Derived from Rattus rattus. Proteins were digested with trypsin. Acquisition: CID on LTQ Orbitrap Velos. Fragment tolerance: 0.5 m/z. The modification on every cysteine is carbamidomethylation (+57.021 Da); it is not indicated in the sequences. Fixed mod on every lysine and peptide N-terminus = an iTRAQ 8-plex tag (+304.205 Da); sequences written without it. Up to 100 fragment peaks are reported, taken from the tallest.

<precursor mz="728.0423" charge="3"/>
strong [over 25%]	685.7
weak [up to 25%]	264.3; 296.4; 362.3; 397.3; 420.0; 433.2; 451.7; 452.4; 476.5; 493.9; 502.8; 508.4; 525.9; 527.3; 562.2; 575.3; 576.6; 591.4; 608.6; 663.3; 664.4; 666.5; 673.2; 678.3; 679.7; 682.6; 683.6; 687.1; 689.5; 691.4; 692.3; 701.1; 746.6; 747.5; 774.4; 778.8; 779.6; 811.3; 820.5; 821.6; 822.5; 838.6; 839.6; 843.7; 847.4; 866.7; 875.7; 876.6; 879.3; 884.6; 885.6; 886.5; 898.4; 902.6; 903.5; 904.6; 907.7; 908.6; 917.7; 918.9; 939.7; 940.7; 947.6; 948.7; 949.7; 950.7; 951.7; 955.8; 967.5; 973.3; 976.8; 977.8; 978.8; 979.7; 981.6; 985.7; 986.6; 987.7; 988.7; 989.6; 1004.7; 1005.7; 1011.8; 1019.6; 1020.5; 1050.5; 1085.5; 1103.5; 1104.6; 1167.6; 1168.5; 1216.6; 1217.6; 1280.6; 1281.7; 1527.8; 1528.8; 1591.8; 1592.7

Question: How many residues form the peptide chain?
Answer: A total of 16 residues.

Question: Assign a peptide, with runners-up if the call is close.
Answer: GAEEM(+15.99)ETVIPVDIM(+15.99)RR
Reliability: 99%
Other candidates: n/a

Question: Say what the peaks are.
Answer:
* 875.7 = y14^2
* 838.6 = b5
* 296.4 = y4^2
* 885.6 = y7-17
* 691.4 = b4
* 902.6 = y7
* 608.6 = y10^2
* 1280.6 = b9
* 433.2 = b2
* 692.3 = b4 13C
* 839.6 = b5 13C
* 886.5 = y7-17 13C
* 1004.7 = b15^2
* 1167.6 = b8
* 820.5 = b5-18
* 362.3 = b1
* 591.4 = y4
* 746.6 = y12^2
* 1591.8 = b12
* 884.6 = y7-18
* 967.5 = b6
* 1592.7 = b12 13C
* 1281.7 = b9 13C
* 1168.5 = b8 13C

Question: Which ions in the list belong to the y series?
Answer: y4, y7, y10, y12 and y14.

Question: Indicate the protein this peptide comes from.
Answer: Parkinson disease protein 7 homolog (Park7, O88767, Rattus norvegicus), residues 13 to 28.

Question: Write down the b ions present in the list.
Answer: b1, b2, b4, b5, b6, b8, b9, b12 and b15.

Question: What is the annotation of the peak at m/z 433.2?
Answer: Assignment for m/z 433.2: b2, i.e. the first 2 residues (GA), charge 1+.